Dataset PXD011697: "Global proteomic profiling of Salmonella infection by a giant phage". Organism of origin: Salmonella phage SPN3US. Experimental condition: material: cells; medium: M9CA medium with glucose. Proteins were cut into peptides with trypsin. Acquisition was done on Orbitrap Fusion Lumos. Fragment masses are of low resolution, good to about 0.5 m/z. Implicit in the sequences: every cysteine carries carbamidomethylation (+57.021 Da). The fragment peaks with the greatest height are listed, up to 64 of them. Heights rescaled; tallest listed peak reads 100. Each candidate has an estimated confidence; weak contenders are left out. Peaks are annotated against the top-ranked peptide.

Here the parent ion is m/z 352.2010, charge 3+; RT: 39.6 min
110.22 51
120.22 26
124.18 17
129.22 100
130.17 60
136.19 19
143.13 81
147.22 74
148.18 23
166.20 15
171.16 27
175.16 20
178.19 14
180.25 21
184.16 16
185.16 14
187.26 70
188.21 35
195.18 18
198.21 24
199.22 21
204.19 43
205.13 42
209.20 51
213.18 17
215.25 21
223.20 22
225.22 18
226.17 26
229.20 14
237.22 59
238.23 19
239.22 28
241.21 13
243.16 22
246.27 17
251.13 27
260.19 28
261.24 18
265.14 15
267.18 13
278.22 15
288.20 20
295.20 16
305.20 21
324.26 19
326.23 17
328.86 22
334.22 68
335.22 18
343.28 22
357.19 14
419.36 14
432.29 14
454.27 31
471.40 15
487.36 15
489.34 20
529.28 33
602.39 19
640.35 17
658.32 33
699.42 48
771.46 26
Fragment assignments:
- H immonium, 110.22
- y1-H2O, 129.22
- a2, 143.13
- y1, 147.22
- b2, 171.16
- y2, 204.19
- y5^2, 265.14
- y3-NH3, 288.20
- y3, 305.20
- y9^2, 471.40
- y5, 529.28
- y6, 658.32
- y7, 771.46
Peptide matches:
#1 LGLLESHTGK (prob. 0.99)
Modified residues: none | Molecular formula: C46H79N13O15 | Calculated monoisotopic mass: 1053.5819 Da | Error: -0.7 ppm | Share of listed intensity explained: 30% | From protein: Uncharacterized protein (SPN3US_0028, G5DEC1) | Location: 185-194 | Organism: Salmonella phage | Order taken from the database: S6-H7